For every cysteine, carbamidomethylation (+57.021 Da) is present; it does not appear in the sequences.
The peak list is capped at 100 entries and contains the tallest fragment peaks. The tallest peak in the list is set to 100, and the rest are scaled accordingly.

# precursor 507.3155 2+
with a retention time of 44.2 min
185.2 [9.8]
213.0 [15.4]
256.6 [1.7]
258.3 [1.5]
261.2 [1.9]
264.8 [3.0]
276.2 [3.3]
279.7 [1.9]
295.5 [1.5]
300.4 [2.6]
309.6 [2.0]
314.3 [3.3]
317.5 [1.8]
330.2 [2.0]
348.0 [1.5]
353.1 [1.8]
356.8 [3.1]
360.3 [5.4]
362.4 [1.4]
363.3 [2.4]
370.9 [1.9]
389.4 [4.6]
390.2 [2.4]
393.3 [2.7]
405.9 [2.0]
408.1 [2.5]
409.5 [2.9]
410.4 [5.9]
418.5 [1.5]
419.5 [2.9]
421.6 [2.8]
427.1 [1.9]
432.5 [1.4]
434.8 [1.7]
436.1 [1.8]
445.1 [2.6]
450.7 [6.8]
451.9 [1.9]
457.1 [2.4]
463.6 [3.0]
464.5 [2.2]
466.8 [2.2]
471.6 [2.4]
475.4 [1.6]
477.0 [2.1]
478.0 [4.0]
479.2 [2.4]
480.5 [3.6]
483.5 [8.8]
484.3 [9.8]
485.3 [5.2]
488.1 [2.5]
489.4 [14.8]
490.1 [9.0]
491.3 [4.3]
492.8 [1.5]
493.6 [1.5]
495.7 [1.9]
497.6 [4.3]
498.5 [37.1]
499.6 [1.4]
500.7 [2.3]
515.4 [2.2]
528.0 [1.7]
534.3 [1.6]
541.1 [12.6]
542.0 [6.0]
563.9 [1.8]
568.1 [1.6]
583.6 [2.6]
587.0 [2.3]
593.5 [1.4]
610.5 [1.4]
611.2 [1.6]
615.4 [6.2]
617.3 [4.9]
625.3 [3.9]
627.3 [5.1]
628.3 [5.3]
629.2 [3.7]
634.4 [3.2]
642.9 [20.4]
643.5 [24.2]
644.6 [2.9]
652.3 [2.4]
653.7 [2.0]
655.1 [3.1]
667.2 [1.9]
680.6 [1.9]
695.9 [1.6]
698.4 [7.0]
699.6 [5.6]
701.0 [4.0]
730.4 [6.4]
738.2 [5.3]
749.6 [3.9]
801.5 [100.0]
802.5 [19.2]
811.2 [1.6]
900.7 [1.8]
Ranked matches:
1. LVADLILEK (prob. 0.99)
PTMs: none | Formula: C47H84N10O14 | Monoisotopic mass: 1012.6168 Da | Mass error: -0.4 ppm | Measured neutral mass: 1012.616 Da | Residues whose order the peaks leave open: L1-V2, E8-K9
Assigned peaks: 185.2 = a2, 213.0 = b2, 276.2 = y2, 389.4 = y3, 484.3 = y4-H2O or a5, 498.5 = p-H2O(2+), 615.4 = y5, 625.3 = b6, 730.4 = y6, 801.5 = y7, 802.5 = y7 M+1

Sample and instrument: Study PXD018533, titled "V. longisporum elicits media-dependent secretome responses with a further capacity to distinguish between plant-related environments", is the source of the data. Source organism: Verticillium longisporum. Sample conditions: strain: Vl43; material: culture supernatant (exoproteome); medium: simulated xylem medium; time: 4 days in test medium after 4 days pre-culture. The protease here was trypsin. These are CID spectra acquired on LTQ Orbitrap Velos. Fragment m/z values are accurate only to about 0.5.